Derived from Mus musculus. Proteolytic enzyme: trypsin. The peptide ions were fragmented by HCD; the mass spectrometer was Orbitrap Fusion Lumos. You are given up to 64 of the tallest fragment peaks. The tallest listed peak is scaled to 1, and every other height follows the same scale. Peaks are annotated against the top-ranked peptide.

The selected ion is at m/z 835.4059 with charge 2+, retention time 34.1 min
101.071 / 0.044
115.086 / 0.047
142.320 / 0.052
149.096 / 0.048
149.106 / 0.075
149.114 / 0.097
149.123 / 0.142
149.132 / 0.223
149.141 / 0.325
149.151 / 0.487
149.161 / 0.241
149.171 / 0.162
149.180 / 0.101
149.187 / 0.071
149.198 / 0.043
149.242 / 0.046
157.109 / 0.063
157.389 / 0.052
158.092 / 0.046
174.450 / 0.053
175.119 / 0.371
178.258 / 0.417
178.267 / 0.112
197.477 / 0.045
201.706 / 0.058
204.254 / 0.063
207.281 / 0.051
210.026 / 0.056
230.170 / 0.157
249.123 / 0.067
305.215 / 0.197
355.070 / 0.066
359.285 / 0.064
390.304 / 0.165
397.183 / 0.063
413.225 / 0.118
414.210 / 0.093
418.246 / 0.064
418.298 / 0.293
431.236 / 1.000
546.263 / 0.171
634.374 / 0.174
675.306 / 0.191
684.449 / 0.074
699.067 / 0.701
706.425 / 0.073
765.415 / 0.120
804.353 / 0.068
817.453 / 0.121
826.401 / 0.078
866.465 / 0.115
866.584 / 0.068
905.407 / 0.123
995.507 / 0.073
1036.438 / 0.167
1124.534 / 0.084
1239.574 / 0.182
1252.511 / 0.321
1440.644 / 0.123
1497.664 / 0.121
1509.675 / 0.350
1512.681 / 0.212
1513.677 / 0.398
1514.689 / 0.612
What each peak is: 175.119 = y1 +R, 431.236 = y3 +QQ, 546.263 = y4 +D, 675.306 = y5 +Q(deam), 804.353 = y6 +E, 1036.438 = y8 +MT, 1252.511 = y10 +SE, 418.298 = b1 +(tmtpro)-L, 634.374 = b3 +SE, 765.415 = b4 +M, 866.465 = b5 +T, 995.507 = b6 +E, 1239.574 = b8 +Q(deam)D, 157.109 = y1-H2O, 158.092 = y1-NH3, 413.225 = y3-H2O, 414.210 = y3-NH3, 390.304 = a1, 826.401 = parent-H2O^2+, 101.071 = Q immonium, 305.215 = tag ion
Best hit: (tmtpro)-LSEMTEQ(deam)DQQR (0.99)
Formula: C61[13C]7H113N17[15N]2O27S
Mass error: +1.4 ppm
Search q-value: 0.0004
Taxon: Mus musculus
Order taken from the database: S2-E3